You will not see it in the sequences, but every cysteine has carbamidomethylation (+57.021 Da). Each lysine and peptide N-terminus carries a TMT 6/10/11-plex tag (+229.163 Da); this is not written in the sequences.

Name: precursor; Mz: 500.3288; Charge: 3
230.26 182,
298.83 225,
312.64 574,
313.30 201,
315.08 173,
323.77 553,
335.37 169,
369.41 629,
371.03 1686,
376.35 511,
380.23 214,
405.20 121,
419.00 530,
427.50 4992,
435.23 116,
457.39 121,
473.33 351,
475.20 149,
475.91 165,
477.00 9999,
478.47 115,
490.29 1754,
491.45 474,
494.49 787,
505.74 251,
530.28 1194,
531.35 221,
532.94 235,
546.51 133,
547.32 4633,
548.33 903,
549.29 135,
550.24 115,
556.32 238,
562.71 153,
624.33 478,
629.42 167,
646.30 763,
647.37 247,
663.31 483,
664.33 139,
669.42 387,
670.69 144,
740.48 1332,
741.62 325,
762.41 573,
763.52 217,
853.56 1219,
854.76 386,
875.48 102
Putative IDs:
- NLVIALVGNK: confident, 99%
Modifications: only the fixed ones
Calculated mass: 1497.9648 Da
Intensity explained: 81%
Cleavages seen: 7 of 9
Species: Paratrimastix pyriformis
Neutral mass: 1497.965 Da
Termini: one end was not made by the enzyme
Ions assigned:
mz,ion
477.00,b7++
427.50,b6++
547.32,y3
490.29,y2
371.03,b5++
740.48,b5
853.56,b6
530.28,y3-NH3
548.33,y3 isotope
646.30,y4
323.77,y4++
376.35,y1
491.45,y2 isotope
669.42,b4
854.76,b6 isotope
473.33,y2-NH3
741.62,b5 isotope
647.37,y4 isotope
556.32,b3
531.35,y3-NH3 isotope
380.23,y5++

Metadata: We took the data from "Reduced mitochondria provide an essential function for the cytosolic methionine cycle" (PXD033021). Derived from Paratrimastix pyriformis. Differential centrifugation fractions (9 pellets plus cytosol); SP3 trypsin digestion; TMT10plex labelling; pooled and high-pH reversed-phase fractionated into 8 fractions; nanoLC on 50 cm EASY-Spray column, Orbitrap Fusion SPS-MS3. The proteins underwent trypsin digestion. The mass spectrometer used was Orbitrap Fusion, with CID as the fragmentation method. Fragment m/z values are accurate only to about 0.5.